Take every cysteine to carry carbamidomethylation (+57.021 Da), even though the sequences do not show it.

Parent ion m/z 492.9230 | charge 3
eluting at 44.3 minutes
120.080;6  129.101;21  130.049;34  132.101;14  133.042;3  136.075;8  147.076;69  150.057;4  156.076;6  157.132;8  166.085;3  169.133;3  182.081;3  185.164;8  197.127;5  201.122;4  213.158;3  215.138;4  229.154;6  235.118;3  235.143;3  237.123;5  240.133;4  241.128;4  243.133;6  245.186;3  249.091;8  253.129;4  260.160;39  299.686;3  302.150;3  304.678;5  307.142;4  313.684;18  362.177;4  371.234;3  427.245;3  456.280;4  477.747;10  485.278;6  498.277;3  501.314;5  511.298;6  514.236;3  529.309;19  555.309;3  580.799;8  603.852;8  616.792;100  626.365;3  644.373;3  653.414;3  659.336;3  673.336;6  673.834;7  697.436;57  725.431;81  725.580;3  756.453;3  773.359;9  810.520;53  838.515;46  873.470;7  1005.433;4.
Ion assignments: [(132.101, "y1 +L"), (245.186, "y2 +L"), (427.245, "b5"), (498.277, "b6 +A"), (555.309, "b7 +G"), (477.747, "b10++ +QRD"), (616.792, "b12++ +YD"), (673.336, "b13++ +L"), (241.128, "b6-NH3++"), (136.075, "immonium Y"), (673.834, "b13++ isotope")]
Top candidate: ARGAAAGQRDYDLL
Confidence in the match: fairly confident, 90%
Modifications: none | Formula: C62H101N21O21 | Calculated mass: 1475.7481 Da | Backbone bonds with an ion: 6 of 13 | Organism: Homo sapiens | Neutral mass: 1475.747 Da | Peptide ends: one end was not made by the enzyme | Residues whose order the peaks leave open: A1-A5, Q8-D10, Y11-D12

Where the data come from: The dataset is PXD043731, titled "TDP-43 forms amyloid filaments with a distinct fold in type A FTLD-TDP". The sample originates from Homo sapiens. Enzyme: chymotrypsin. Mass spectrometer Orbitrap Eclipse, fragmentation HCD.